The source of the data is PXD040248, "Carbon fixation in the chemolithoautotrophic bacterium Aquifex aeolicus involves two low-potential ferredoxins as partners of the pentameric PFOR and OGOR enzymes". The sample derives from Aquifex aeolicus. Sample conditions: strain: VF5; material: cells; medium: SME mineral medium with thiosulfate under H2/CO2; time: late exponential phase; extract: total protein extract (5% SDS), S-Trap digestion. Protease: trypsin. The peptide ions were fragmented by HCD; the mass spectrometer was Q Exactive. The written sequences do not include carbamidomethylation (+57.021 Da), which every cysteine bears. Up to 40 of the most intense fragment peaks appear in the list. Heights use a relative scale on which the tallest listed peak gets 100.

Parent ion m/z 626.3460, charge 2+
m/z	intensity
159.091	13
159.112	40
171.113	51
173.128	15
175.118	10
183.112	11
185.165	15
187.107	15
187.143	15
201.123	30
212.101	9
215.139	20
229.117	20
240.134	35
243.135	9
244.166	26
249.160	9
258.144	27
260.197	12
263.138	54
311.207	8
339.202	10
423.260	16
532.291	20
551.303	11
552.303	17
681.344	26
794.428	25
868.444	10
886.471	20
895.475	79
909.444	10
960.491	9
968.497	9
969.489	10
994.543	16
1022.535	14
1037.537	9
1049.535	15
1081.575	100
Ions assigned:
y2	260.197
y3	423.260
y4	552.303
y5	681.344
y6	794.428
y7	895.475
y8	994.543
y9	1081.575
b2	171.113
b3	258.144
y9-H2O^2	532.291
b3-H2O	240.134
b4-H2O	339.202
VS-CO internal	159.112
VT-CO internal	173.128
VT-H2O internal	183.112
VS internal	187.107
TL-CO internal	187.143
VT internal	201.123
TL internal	215.139
LE internal	243.135
Match: AVSVTLEEYLK (99%)
Molecular formula: C57H94N12O19
Monoisotopic mass: 1250.6758 Da
Bond coverage: 8 of 10
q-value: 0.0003
Protein's organism: Aquifex aeolicus
Neutral mass: 1250.677 Da
Residues whose order the peaks leave open: A1-V2, L10-K11